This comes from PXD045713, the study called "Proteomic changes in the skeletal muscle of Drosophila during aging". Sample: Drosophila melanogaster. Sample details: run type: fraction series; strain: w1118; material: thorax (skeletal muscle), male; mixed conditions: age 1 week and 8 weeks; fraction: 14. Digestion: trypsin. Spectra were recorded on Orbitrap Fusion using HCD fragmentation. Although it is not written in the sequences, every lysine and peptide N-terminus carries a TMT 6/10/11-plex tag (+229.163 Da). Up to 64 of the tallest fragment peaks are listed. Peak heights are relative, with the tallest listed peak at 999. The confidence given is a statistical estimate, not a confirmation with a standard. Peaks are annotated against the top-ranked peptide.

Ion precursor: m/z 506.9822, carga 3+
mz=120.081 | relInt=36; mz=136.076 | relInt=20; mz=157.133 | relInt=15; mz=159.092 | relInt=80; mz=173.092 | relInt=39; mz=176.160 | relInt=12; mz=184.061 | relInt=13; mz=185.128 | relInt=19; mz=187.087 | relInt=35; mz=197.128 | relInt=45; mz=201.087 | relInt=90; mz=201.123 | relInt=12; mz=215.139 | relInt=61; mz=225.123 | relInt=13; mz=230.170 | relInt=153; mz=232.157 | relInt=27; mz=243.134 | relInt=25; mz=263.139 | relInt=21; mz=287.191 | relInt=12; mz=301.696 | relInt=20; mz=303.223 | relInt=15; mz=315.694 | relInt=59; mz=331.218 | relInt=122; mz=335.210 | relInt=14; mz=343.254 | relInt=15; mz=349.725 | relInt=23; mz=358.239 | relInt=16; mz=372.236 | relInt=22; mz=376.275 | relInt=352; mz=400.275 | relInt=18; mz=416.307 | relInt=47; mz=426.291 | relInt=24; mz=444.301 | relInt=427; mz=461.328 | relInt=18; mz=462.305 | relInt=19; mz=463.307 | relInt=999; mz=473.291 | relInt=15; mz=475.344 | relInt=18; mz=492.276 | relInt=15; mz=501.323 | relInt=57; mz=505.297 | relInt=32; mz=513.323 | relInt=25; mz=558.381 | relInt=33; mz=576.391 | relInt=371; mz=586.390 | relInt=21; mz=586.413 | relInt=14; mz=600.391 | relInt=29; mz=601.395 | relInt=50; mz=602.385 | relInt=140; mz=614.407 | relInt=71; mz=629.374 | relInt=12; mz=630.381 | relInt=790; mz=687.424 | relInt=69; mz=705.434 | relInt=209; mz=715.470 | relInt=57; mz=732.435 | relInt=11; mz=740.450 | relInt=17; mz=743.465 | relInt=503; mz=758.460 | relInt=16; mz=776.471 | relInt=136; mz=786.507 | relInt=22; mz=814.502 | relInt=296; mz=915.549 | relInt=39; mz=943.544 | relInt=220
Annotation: 157.133 (internal-LA-CO), 159.092 (W immonium), 173.092 (internal-AE-CO), 185.128 (internal-LA), 201.087 (internal-AE), 201.123 (internal-LS), 215.139 (internal-EL-CO), 225.123 (internal-EL-H2O), 230.170 (intact tag), 232.157 (y2^2+), 243.134 (internal-EL), 303.223 (a1), 331.218 (b1), 376.275 (y1), 416.307 (a2), 426.291 (b2-H2O), 444.301 (b2), 463.307 (y2), 558.381 (y3-H2O), 576.391 (y3), 602.385 (a3), 630.381 (b3), 687.424 (y4-H2O), 705.434 (y4), 715.470 (a4), 743.465 (b4), 758.460 (y5-H2O), 776.471 (y5), 786.507 (a5), 814.502 (b5), 915.549 (a6), 943.544 (b6)
ID: TLWLAELSK (prob. 99%)
Monoisotopic mass: 1517.9223 Da
Precursor error: +1.6 ppm
Intensity explained: 87%
Bond coverage: 8 of 8
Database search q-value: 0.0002
Source protein: FERM, ARHGEF and pleckstrin domain-containing protein 1 (Cdep, Q2M1E6)
Position in protein: 949-957